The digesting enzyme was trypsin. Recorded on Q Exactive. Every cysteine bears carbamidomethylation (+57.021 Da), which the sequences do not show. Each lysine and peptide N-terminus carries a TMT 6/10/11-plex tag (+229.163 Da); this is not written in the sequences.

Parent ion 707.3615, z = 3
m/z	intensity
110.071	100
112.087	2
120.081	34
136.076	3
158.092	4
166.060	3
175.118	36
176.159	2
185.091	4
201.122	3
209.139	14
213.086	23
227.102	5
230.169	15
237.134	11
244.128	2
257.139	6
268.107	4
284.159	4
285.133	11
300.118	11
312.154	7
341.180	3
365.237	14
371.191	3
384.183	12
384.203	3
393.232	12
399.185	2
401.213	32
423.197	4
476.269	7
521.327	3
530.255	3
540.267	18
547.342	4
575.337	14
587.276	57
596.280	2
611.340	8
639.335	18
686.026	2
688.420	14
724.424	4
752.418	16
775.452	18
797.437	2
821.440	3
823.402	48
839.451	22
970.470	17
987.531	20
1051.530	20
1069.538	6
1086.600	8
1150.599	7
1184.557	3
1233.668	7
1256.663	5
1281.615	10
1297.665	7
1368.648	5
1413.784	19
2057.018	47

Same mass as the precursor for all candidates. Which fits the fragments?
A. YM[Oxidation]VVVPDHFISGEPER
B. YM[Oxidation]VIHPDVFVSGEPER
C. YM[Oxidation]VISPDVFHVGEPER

(C)

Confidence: 99%
Peak annotations:
y1	175.118
y3	401.213
y4	530.255
y5	587.276
y7	823.402
y8	970.470
y9	1069.538
y10	1184.557
y11	1281.615
y12	1368.648
b1	393.232
b2	540.267
b3	639.335
b4	752.418
b5	839.451
b7	1051.530
b8	1150.599
b9	1297.665
y1-NH3	158.092
y3-NH3	384.183
y5-H2O++	285.133
b2-CH4SO	476.269
b3-CH4SO	575.337
b4-CH4SO	688.420
b5-CH4SO	775.452
b5-H2O	821.440
b7-CH4SO	987.531
b8-CH4SO	1086.600
b9-CH4SO	1233.668
a1	365.237
a3	611.340
a4	724.424
parent-CH4SO+++	686.026
internal SP	185.091
internal IS	201.122
internal HV-CO	209.139
internal PD	213.086
internal EP	227.102
internal HV	237.134
internal SPD	300.118
internal PDV	312.154
internal VFH	384.203
internal SPDV	399.185
internal HVGE	423.197
internal PDVFH	596.280
Imm-H	110.071
Imm-R-NH3	112.087
Imm-F	120.081
Imm-Y	136.076
whole tag	230.169